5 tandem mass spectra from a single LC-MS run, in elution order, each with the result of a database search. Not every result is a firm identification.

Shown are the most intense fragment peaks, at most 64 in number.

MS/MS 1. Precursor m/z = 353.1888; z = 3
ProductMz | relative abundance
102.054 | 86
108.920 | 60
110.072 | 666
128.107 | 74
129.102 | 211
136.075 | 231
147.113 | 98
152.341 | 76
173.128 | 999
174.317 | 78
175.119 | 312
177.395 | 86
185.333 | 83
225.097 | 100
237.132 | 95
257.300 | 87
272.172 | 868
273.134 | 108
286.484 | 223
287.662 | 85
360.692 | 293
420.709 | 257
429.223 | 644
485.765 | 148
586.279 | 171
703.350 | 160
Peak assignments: 175.119 [y1 +R], 272.172 [y2 +P], 429.223 [y7^2], 286.484 [y7^3], 420.709 [y7-NH3^2], 173.128 [a2], 102.054 [E immonium]
Top candidate: TVVEEIDPR
Conf.: 0.40
Observed mass: 1056.545 Da

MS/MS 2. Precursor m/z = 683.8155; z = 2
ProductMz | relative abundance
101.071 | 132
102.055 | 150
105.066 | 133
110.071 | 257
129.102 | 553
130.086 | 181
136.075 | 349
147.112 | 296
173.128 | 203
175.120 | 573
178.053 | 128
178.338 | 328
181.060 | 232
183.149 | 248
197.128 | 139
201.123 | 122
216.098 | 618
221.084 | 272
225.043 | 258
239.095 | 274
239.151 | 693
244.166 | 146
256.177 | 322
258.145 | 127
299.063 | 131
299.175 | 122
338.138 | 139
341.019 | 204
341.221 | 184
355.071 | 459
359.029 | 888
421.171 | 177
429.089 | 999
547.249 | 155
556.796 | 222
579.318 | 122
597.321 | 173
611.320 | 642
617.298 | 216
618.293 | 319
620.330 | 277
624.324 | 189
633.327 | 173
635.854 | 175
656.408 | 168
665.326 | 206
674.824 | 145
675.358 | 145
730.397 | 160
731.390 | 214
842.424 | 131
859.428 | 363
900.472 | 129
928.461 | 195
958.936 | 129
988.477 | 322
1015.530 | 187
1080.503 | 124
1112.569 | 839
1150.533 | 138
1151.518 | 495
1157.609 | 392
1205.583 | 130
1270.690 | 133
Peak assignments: no assignments
Top candidate: no peptide assigned
Observed mass: 1365.616 Da

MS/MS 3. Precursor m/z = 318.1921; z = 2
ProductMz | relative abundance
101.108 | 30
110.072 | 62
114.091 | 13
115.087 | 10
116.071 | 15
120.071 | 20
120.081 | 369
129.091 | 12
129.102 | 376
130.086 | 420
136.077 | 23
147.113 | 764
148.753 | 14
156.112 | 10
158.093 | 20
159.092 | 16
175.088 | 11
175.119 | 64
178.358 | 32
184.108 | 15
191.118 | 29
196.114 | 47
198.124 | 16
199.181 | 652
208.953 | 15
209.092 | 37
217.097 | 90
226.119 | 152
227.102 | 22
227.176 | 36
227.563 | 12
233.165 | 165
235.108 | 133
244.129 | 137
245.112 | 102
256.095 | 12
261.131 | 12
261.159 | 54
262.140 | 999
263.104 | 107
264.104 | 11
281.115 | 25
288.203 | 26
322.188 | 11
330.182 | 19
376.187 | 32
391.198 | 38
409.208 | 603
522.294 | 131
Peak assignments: no assignments
Top candidate: unassigned
Observed mass: 634.370 Da

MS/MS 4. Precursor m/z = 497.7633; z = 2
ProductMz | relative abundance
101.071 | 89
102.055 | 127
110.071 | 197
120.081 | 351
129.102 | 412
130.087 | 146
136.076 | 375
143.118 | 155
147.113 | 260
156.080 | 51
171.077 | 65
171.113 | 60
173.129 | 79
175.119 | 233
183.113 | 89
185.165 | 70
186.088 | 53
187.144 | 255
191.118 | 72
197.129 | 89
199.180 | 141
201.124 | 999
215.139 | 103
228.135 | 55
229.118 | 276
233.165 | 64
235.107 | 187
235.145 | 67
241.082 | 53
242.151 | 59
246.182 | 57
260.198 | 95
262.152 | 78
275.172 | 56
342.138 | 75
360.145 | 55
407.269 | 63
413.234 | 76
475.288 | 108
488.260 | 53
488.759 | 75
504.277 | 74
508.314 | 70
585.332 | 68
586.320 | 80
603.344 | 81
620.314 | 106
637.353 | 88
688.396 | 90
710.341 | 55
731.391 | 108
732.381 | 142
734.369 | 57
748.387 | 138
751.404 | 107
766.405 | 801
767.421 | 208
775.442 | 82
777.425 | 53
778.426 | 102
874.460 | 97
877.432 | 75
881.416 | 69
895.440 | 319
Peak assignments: 147.113 [y1 +K], 275.172 [y2 +Q], 475.288 [y4 +SL], 603.344 [y5 +Q], 766.405 [y6 +Y], 229.118 [b2 +DI], 129.102 [y1-H2O], 130.087 [y1-NH3], 585.332 [y5-H2O], 586.320 [y5-NH3], 201.124 [a2], 488.759 [precursor-H2O^2], 101.071 [Q immonium], 136.076 [Y immonium]
Top candidate: DIYQSLQK
Conf.: 0.85
Elemental formula: C44H71N11O15; Theoretical neutral mass: 993.5131 Da; Precursor error: -1.1 ppm; Matched intensity: 42%; Bonds covered: 5 of 7; Species: Vibrio cholerae; Observed mass: 993.512 Da

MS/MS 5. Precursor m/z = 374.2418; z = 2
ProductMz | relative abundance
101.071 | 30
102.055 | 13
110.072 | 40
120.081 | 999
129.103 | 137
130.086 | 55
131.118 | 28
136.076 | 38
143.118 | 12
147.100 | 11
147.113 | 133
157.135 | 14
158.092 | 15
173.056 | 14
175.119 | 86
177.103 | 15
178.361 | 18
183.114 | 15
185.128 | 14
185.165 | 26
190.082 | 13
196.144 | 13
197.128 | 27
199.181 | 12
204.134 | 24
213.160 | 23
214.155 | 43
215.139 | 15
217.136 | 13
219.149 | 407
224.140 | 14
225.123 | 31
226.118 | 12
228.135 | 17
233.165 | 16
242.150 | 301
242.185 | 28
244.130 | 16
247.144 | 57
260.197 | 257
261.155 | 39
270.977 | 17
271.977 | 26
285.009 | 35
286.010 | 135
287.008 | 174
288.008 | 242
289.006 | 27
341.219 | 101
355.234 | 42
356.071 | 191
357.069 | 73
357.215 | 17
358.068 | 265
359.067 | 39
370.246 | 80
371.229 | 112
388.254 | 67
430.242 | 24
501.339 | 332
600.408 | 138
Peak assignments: no assignments
Top candidate: no confident match
Observed mass: 746.469 Da

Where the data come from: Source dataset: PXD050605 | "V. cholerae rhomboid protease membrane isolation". The sample material stems from Vibrio cholerae O1 biovar El Tor str. N16961. Cells lysed by French Press, membranes pelleted by ultracentrifugation, SDS-PAGE gel cut into 10 bands, in-gel trypsin digestion, nanoLC-MS/MS on Orbitrap Fusion Lumos, data-dependent acquisition. Sample details: strain: N16961; material: membrane fraction; fraction: gel band 10. Digestion protease: trypsin. Note that the instrument was Orbitrap Fusion Lumos.